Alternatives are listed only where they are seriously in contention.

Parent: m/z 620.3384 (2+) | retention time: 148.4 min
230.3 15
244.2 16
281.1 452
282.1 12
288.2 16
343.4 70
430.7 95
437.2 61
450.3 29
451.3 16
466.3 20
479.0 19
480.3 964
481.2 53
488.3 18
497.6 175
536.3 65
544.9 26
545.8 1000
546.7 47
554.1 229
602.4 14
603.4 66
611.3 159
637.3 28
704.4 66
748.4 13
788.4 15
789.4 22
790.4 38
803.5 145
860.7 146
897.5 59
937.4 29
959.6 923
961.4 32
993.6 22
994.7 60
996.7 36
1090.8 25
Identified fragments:
  281.1 y2 +MM
  437.2 y4 +GV
  536.3 y5 +V
  637.3 y6 +T
  897.5 y8 +PY
  343.4 b1 +[TMT6plex]-I
  603.4 b3 +PY
  704.4 b4 +T
  803.5 b5 +V
  860.7 b6 +G
  959.6 b7 +V
  1090.8 b8 +M
  611.3 precursor-H2O++
Proposed peptide: [TMT6plex]-IPYTVGVMM, 0.99
Chemical formula: C54[13C]4H95N10[15N]O14S2
Monoisotopic mass: 1238.6606 Da
Share of listed intensity explained: 43%
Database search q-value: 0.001
Specificity: one end was not made by the enzyme

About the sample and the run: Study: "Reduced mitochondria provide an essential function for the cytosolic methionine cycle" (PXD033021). In terms of species, the sample is from Paratrimastix pyriformis. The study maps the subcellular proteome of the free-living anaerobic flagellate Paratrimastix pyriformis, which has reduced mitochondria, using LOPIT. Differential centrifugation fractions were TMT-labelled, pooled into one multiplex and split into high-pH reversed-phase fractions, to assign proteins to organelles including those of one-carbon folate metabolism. The sample: material: cells; tmt channels: differential centrifugation subcellular fractions (LOPIT). Peptides were generated by digestion with trypsin. The instrument was Orbitrap Fusion, and the fragmentation method was CID. The fragment scans are low resolution (about ±0.5 m/z).